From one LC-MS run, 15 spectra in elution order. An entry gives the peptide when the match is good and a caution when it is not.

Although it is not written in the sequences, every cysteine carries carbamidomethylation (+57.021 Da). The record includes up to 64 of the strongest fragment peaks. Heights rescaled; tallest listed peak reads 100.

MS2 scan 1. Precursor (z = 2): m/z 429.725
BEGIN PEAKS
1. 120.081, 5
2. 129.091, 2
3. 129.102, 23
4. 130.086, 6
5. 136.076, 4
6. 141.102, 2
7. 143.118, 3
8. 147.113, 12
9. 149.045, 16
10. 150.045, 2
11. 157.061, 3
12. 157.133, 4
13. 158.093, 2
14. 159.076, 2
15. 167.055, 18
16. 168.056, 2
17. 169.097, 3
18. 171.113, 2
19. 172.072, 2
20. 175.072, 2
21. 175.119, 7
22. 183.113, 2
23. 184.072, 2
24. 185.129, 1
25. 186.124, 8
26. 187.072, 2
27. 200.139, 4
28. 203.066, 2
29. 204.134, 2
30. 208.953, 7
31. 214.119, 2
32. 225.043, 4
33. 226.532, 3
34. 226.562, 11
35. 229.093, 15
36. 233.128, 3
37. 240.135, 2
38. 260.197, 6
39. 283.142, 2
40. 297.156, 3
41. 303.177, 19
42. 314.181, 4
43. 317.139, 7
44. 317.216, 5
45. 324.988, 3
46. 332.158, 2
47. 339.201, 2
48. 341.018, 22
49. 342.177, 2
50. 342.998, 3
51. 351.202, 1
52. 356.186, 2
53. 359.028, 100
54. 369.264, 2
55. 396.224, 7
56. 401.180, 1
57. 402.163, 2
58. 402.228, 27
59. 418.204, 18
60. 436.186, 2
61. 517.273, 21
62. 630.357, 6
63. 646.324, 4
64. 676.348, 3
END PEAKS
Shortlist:
1. GGNLVDGAR (secure)
Bonds covered: 5 of 8
Ion assignments: {"175.119": "y1", "303.177": "y3", "418.204": "y4", "517.273": "y5", "630.357": "y6", "229.093": "b3", "342.177": "b4", "158.093": "y1-NH3", "401.180": "y4-NH3", "314.181": "a4"}

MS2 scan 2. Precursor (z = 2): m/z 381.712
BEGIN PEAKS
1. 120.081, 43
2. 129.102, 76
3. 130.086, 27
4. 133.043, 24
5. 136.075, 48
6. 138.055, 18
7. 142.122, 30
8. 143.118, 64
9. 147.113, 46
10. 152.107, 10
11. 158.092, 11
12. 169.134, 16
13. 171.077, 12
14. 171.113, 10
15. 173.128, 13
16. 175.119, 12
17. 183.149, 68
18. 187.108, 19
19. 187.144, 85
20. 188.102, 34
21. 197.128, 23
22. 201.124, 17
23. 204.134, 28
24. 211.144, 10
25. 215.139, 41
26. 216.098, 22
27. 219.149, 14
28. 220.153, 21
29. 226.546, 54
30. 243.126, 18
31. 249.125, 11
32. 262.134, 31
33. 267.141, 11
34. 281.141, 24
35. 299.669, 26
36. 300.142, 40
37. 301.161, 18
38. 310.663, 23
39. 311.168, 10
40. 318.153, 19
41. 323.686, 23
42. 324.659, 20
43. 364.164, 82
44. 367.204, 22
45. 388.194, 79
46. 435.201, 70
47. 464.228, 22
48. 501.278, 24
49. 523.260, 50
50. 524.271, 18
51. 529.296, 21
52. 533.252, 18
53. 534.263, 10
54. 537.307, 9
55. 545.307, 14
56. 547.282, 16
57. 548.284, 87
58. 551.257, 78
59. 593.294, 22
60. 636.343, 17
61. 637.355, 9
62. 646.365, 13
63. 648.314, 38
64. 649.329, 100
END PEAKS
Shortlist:
1. ITLACGK (secure)
Bonds covered: 6 of 6
Ion assignments: {"147.113": "y1", "204.134": "y2", "364.164": "y3", "435.201": "y4", "548.284": "y5", "649.329": "y6", "215.139": "b2", "129.102": "y1-H2O", "130.086": "y1-NH3", "187.108": "y2-NH3", "197.128": "b2-H2O", "187.144": "a2", "133.043": "imm(C(cam))"}

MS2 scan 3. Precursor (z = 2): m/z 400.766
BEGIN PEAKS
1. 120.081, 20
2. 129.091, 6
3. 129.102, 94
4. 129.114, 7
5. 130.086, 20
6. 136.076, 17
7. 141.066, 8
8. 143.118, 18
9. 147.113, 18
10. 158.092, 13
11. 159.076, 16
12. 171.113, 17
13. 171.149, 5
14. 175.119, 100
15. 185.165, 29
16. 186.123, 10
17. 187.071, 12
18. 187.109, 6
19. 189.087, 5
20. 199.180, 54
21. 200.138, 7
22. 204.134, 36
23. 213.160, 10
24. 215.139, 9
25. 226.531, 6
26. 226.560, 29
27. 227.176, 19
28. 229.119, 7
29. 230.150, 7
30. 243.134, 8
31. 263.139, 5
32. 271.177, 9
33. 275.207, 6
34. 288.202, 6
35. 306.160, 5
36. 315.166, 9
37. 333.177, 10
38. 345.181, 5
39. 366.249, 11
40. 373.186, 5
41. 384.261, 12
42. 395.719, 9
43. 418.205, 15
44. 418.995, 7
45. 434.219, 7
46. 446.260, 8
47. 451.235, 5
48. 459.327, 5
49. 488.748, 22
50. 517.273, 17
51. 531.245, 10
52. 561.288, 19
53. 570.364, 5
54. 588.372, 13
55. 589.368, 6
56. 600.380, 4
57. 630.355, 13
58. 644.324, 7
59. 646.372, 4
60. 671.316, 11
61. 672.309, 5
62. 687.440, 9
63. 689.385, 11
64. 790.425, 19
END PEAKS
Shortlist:
1. IVELAKK (favoured)
Ion assignments: {"147.113": "y1", "275.207": "y2", "459.327": "y4", "588.372": "y5", "687.440": "y6", "213.160": "b2", "129.102": "y1-H2O", "130.086": "y1-NH3", "570.364": "y5-H2O", "185.165": "a2"}

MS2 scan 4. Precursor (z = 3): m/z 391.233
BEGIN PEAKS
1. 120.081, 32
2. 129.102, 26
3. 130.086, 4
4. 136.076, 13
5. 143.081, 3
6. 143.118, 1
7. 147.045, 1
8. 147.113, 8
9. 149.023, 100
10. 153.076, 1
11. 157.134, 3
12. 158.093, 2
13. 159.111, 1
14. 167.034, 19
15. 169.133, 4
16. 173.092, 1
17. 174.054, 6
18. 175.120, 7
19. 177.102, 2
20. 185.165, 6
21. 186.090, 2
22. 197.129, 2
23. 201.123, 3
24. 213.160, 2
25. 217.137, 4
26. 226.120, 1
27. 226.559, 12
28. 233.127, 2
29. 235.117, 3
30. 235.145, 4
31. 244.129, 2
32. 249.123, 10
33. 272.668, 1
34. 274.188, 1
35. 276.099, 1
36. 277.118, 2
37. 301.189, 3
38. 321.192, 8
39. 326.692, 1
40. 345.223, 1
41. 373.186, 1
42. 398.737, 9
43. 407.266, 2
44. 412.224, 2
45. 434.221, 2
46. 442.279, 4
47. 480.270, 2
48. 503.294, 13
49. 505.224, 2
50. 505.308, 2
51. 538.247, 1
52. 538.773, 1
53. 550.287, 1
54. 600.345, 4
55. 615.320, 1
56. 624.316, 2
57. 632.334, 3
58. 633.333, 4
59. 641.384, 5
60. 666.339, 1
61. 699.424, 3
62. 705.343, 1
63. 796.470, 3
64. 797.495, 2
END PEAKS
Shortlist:
1. IVYPVGKNPGK (probable)
Bonds covered: 6 of 10
Ion assignments: {"147.113": "y1", "301.189": "y3", "600.345": "y6", "699.424": "y7", "796.470": "y8", "398.737": "y8 2+", "480.270": "y9 2+", "213.160": "b2", "129.102": "y1-H2O", "130.086": "y1-NH3", "185.165": "a2", "136.076": "imm(Y)"}

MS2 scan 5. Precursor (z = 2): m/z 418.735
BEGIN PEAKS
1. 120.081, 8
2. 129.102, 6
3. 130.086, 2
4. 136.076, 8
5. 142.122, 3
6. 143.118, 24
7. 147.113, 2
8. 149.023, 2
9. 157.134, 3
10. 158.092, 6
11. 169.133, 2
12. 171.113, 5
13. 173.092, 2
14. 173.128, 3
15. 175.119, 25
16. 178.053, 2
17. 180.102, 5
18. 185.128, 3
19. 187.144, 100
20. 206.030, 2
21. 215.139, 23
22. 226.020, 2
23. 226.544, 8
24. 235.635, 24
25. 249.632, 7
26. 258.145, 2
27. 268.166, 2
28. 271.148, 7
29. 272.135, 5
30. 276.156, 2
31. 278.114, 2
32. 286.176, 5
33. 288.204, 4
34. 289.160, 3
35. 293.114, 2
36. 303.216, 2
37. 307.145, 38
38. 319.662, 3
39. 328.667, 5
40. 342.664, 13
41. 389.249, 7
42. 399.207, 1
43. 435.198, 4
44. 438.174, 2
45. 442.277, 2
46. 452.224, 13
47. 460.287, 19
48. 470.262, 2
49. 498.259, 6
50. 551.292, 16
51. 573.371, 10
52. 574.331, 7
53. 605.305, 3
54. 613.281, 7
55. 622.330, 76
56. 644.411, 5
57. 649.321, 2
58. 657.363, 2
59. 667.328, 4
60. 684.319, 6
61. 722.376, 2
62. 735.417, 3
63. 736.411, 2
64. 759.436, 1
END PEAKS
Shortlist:
1. TLAVYNR (secure)
Bonds covered: 6 of 6
Ion assignments: {"175.119": "y1", "289.160": "y2", "452.224": "y3", "551.292": "y4", "622.330": "y5", "735.417": "y6", "215.139": "b2", "286.176": "b3", "158.092": "y1-NH3", "272.135": "y2-NH3", "435.198": "y3-NH3", "605.305": "y5-NH3", "268.166": "b3-H2O", "187.144": "a2", "143.118": "AV-CO internal", "157.134": "LA-CO internal", "171.113": "AV internal", "185.128": "LA internal", "278.114": "YN internal", "136.076": "imm(Y)"}

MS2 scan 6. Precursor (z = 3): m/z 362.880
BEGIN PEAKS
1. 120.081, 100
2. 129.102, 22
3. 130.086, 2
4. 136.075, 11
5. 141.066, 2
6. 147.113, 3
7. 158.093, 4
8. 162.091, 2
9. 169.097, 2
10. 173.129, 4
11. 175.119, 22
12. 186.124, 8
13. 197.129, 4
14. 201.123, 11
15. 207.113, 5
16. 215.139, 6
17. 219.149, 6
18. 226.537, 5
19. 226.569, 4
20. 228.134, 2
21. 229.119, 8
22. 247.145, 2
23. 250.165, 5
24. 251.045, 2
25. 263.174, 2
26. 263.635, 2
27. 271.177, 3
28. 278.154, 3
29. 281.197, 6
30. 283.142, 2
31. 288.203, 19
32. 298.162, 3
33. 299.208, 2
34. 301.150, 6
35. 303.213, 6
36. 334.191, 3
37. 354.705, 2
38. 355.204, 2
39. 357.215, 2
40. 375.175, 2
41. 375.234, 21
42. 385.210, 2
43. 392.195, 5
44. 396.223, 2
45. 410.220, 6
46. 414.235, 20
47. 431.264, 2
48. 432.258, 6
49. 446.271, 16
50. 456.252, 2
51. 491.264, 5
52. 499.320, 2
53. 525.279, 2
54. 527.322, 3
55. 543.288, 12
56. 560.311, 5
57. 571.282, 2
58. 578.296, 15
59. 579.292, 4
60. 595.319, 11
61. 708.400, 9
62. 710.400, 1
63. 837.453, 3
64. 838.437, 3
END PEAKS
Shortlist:
1. GKLDINASIR (secure)
Bonds covered: 8 of 9
Ion assignments: {"175.119": "y1", "288.203": "y2", "375.234": "y3", "446.271": "y4", "560.311": "y5", "186.124": "b2", "299.208": "b3", "414.235": "b4", "527.322": "b5", "158.093": "y1-NH3", "271.177": "y2-NH3", "543.288": "y5-NH3", "169.097": "b2-NH3", "281.197": "b3-H2O", "396.223": "b4-H2O", "499.320": "a5", "357.215": "KLD internal"}

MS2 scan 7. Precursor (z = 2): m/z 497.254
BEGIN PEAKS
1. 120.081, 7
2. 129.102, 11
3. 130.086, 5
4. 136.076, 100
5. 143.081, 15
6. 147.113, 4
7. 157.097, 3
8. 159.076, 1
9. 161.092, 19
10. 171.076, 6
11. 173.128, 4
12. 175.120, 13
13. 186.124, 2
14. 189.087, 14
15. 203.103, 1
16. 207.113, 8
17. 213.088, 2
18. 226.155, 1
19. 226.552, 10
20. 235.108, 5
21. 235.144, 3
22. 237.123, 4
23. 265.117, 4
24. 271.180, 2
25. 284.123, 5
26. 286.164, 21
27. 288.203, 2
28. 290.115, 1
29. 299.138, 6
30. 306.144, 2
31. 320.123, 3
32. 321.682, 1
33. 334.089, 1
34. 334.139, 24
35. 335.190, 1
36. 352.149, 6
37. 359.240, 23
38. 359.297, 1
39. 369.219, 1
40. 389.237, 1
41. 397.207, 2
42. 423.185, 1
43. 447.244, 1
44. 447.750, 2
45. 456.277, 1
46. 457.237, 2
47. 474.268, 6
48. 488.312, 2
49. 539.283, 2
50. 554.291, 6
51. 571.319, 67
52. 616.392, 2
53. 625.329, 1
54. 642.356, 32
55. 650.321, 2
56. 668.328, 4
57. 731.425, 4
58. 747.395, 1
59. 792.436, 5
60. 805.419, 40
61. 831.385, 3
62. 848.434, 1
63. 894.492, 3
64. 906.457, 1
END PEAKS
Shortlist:
1. STYAPDALR (secure)
Bonds covered: 7 of 8
Ion assignments: {"175.120": "y1", "288.203": "y2", "359.240": "y3", "474.268": "y4", "571.319": "y5", "286.164": "y5 2+", "642.356": "y6", "321.682": "y6 2+", "805.419": "y7", "189.087": "b2", "352.149": "b3", "423.185": "b4", "457.237": "y4-NH3", "554.291": "y5-NH3", "625.329": "y6-NH3", "171.076": "b2-H2O", "334.139": "b3-H2O", "161.092": "a2", "207.113": "YA-CO internal", "213.088": "PD internal", "235.108": "YA internal", "237.123": "TY-CO internal", "265.117": "TY internal", "284.123": "APD internal", "397.207": "PDAL internal", "136.076": "imm(Y)"}

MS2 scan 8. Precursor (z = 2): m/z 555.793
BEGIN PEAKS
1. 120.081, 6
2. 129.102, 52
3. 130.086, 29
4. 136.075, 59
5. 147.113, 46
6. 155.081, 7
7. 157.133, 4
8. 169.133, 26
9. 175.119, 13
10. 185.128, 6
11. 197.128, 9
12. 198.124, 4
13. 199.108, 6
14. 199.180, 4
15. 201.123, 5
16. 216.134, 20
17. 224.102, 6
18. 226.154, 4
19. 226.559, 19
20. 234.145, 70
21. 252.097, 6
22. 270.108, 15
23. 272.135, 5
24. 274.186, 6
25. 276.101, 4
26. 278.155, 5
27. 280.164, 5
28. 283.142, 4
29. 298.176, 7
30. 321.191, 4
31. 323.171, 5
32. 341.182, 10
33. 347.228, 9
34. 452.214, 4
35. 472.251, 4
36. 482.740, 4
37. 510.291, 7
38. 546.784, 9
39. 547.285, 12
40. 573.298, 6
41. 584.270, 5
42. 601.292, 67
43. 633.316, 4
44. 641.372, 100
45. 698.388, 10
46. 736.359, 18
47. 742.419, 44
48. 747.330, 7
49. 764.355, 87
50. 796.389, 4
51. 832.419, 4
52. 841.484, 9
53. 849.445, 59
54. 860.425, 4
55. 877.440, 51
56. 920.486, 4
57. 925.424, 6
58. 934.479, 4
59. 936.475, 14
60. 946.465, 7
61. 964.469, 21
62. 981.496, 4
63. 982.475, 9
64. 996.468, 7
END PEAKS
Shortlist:
1. RDISEYLSK (secure)
Bonds covered: 6 of 8
Ion assignments: {"147.113": "y1", "234.145": "y2", "347.228": "y3", "510.291": "y4", "272.135": "b2", "472.251": "b4", "601.292": "b5", "764.355": "b6", "877.440": "b7", "964.469": "b8", "482.740": "b8 2+", "129.102": "y1-H2O", "130.086": "y1-NH3", "216.134": "y2-H2O", "584.270": "b5-NH3", "747.330": "b6-NH3", "946.465": "b8-H2O", "573.298": "a5", "736.359": "a6", "849.445": "a7", "936.475": "a8", "546.784": "precursor-H2O 2+", "201.123": "IS internal", "136.075": "imm(Y)", "547.285": "precursor-H2O 2+ M+1"}

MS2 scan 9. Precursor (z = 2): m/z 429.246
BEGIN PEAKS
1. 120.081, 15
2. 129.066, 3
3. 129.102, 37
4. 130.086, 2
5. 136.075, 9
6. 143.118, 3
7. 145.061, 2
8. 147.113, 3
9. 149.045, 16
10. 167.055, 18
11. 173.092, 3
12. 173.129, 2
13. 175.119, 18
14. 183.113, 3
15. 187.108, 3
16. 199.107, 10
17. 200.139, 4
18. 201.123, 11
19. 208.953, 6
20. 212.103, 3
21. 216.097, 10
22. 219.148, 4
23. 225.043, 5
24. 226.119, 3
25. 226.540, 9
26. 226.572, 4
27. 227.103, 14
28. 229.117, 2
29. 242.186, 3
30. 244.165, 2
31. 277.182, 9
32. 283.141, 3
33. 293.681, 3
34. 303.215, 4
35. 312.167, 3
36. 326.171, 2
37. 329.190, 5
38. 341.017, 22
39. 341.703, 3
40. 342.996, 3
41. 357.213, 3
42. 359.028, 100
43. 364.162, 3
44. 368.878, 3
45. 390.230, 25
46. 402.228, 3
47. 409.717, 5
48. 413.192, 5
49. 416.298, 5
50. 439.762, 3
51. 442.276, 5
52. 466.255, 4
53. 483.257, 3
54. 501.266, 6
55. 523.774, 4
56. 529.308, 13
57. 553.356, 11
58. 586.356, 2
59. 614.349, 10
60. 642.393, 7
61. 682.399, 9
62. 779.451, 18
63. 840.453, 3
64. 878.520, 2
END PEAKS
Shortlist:
1. TNISLPGR (favoured)
Ion assignments: {"175.119": "y1", "329.190": "y3", "442.276": "y4", "642.393": "y6", "216.097": "b2", "312.167": "y3-NH3"}

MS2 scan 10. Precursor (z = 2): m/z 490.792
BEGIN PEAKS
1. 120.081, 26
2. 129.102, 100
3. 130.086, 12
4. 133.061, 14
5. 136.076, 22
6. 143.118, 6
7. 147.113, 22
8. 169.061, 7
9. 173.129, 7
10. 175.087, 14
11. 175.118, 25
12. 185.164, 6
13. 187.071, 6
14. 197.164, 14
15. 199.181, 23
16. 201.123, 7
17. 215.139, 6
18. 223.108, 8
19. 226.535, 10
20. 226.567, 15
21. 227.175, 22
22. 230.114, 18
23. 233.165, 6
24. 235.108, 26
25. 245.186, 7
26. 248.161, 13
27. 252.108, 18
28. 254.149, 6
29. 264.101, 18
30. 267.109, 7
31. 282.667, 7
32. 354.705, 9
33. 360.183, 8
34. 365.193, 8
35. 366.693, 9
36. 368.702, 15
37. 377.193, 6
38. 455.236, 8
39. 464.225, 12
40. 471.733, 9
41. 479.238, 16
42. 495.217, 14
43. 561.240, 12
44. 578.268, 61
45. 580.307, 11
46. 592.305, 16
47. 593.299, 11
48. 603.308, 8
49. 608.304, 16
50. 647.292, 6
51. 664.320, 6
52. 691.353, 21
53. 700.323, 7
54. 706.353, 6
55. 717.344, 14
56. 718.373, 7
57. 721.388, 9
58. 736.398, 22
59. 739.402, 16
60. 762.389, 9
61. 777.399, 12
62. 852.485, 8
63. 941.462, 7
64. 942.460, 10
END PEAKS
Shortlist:
1. KIVEEHLL (outside chance)
2. KIVEEHIL (outside chance)
Ion assignments (top candidate): {"245.186": "y2", "739.402": "y6", "852.485": "y7", "736.398": "b6", "368.702": "b6 2+", "227.175": "y2-H2O", "721.388": "y6-H2O"}

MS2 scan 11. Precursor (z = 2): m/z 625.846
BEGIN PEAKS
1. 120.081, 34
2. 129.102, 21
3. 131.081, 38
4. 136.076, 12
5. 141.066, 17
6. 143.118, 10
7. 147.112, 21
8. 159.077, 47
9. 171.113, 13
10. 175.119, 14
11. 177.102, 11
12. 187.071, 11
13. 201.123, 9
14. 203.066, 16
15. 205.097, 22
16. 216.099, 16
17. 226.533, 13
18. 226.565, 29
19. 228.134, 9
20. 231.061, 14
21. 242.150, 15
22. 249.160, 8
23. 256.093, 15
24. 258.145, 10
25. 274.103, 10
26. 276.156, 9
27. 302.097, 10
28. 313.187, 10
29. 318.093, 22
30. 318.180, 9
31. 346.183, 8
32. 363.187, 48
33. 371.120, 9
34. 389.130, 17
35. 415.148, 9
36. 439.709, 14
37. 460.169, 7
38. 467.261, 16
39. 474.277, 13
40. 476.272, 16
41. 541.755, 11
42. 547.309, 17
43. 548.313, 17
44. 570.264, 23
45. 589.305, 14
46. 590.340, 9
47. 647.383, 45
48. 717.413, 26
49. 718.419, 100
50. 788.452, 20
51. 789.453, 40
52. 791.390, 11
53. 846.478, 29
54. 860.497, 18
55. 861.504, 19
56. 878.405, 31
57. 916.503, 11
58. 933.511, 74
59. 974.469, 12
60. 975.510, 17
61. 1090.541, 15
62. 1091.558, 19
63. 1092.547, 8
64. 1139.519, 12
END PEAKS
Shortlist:
1. FGISQAGSTVRK (secure)
Bonds covered: 6 of 11
Ion assignments: {"147.112": "y1", "647.383": "y6", "718.419": "y7", "846.478": "y8", "933.511": "y9", "467.261": "y9 2+", "205.097": "b2", "318.180": "b3", "129.102": "y1-H2O", "177.102": "a2", "216.099": "AGS internal", "258.145": "GIS internal", "120.081": "imm(F)"}

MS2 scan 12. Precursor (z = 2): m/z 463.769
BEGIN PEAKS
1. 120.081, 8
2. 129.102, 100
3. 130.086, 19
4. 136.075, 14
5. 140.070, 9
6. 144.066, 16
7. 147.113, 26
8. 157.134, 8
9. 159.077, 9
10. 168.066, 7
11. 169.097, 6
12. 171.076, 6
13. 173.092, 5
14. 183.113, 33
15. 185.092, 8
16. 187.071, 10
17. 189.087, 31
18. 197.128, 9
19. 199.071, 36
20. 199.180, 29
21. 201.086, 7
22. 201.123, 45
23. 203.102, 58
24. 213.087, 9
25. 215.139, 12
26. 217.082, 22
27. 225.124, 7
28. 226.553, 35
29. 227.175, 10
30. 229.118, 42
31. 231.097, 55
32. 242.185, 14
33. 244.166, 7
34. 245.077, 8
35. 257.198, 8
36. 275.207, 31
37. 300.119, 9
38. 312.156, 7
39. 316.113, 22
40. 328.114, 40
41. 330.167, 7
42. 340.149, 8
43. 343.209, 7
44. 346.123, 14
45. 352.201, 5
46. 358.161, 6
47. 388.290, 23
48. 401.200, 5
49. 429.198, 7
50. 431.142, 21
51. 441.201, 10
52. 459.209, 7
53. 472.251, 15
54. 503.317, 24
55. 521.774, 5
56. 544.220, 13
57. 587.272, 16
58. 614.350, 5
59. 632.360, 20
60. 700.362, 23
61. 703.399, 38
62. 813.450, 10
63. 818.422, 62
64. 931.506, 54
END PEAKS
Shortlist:
1. ILIDEPAR (probable)
Bonds covered: 5 of 7
Ion assignments: {"343.209": "y3", "472.251": "y4", "587.272": "y5", "700.362": "y6", "813.450": "y7", "227.175": "b2", "199.180": "a2"}

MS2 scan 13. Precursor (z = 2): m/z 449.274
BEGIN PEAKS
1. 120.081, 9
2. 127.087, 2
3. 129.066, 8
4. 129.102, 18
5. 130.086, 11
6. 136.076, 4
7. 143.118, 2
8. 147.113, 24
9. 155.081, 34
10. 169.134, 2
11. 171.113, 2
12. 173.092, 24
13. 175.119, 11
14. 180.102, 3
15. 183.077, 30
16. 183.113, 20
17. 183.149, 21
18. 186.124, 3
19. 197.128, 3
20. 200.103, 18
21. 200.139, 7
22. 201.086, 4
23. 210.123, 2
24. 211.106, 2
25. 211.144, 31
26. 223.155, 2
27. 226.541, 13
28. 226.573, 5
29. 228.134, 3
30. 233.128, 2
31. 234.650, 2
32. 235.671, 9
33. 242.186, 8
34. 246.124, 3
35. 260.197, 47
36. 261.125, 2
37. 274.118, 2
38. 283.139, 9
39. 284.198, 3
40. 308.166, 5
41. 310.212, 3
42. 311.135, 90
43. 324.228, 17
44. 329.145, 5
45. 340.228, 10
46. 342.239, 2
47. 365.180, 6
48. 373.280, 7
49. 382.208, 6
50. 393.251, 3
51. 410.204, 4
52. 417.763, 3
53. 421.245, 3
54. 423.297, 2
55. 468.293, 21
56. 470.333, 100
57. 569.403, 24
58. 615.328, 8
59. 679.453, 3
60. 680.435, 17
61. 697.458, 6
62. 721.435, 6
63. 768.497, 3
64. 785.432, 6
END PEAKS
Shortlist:
1. EAQVPILK (secure)
Bonds covered: 7 of 7
Ion assignments: {"147.113": "y1", "260.197": "y2", "373.280": "y3", "470.333": "y4", "235.671": "y4 2+", "569.403": "y5", "697.458": "y6", "768.497": "y7", "201.086": "b2", "329.145": "b3", "129.102": "y1-H2O", "130.086": "y1-NH3", "242.186": "y2-H2O", "680.435": "y6-NH3", "183.077": "b2-H2O", "311.135": "b3-H2O", "410.204": "b4-H2O", "173.092": "a2", "169.134": "VP-CO internal", "183.149": "PI-CO internal", "197.128": "VP internal", "200.103": "AQ internal", "200.139": "QV-CO internal", "211.144": "PI internal", "228.134": "QV internal", "310.212": "VPI internal", "324.228": "PIL internal", "423.297": "VPIL internal"}

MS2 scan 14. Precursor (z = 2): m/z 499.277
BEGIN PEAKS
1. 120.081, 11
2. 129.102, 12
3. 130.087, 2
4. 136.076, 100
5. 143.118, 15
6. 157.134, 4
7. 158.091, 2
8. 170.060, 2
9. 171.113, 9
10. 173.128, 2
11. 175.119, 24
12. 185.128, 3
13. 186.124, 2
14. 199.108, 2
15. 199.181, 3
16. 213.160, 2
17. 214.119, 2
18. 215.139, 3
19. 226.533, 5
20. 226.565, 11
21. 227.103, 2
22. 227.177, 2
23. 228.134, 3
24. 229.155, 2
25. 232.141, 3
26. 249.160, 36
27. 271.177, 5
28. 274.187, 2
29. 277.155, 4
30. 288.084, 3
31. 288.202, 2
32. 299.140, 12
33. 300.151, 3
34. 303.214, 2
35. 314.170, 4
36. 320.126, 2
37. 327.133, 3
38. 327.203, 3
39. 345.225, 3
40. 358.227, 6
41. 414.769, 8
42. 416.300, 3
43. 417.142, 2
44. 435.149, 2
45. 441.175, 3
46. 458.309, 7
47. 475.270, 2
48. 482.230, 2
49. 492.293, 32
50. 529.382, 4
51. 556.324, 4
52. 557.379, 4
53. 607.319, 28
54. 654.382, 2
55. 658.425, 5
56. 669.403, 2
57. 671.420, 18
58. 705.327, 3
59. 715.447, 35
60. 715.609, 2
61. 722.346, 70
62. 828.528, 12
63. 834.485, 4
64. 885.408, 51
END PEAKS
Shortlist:
1. YYNVILGR (probable)
Bonds covered: 7 of 7
Ion assignments: {"175.119": "y1", "232.141": "y2", "345.225": "y3", "458.309": "y4", "557.379": "y5", "671.420": "y6", "834.485": "y7", "327.133": "b2", "441.175": "b3", "158.091": "y1-NH3", "299.140": "a2", "327.203": "NVI internal", "136.076": "imm(Y)"}

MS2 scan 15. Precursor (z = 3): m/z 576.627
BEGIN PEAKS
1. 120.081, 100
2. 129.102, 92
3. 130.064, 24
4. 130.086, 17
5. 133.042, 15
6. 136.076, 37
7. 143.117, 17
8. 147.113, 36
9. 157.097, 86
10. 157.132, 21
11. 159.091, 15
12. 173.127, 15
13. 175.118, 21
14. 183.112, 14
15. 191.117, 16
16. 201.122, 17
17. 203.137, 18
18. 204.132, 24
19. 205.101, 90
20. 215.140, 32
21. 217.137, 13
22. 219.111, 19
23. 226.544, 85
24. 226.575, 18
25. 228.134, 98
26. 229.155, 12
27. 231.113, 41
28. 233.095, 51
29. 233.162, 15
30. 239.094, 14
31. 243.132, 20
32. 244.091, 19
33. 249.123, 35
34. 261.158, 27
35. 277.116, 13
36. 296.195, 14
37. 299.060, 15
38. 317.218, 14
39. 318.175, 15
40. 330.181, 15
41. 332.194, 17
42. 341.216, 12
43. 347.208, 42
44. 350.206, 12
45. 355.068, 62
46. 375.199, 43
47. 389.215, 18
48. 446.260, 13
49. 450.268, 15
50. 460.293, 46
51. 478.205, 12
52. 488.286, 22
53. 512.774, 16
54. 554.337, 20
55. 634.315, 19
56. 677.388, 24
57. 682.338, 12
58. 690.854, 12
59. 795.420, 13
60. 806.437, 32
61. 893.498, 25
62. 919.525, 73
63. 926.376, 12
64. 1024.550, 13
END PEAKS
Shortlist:
1. EFALNEMGYKVEIGK (secure)
Bonds covered: 9 of 14
Ion assignments: {"147.113": "y1", "204.132": "y2", "317.218": "y3", "446.260": "y4", "893.498": "y8", "1024.550": "y9", "512.774": "y9 2+", "634.315": "y11 2+", "690.854": "y12 2+", "277.116": "b2", "129.102": "y1-H2O", "130.086": "y1-NH3", "682.338": "y12-NH3 2+", "249.123": "a2", "332.194": "FAL internal", "120.081": "imm(F)", "136.076": "imm(Y)"}

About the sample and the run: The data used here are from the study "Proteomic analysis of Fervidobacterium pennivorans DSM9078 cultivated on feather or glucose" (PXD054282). Organism: Fervidobacterium pennivorans DSM 9078. The digest was prepared with trypsin. Recorded on Orbitrap Exploris 480.